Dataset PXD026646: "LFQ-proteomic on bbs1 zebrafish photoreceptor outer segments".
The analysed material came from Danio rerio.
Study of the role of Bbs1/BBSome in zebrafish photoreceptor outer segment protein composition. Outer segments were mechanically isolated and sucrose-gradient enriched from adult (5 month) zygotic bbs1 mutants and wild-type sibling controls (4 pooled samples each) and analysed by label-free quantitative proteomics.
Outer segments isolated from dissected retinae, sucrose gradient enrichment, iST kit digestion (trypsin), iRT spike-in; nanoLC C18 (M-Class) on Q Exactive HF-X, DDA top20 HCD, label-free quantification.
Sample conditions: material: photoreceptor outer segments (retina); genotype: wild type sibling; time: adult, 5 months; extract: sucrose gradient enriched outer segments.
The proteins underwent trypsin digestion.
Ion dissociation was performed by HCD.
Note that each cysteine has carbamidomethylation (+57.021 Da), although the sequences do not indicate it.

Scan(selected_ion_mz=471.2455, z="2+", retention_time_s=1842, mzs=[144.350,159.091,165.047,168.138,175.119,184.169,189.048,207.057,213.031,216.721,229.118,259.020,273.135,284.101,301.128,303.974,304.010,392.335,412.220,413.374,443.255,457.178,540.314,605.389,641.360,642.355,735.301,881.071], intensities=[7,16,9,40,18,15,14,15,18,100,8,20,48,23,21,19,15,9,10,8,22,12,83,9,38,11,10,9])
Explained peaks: 443.255 -> y4 | 540.314 -> y5 +P | 641.360 -> y6 +T | 301.128 -> b2 +NW | 284.101 -> b2-NH3 | 273.135 -> a2 | 159.091 -> imm W
Proposed sequence: NWTPPQAK
Assignment confidence: 90%
Precursor error: -0.2 ppm
Share of listed intensity explained: 40%
Bonds covered: 3 of 7
Protein: ADP-ribosylation factor GTPase-activating protein 1 isoform X1 (arfgap1, A0AC58GP77)
Position in protein: 133-140
Residues whose order the peaks leave open: N1-W2, P5-K8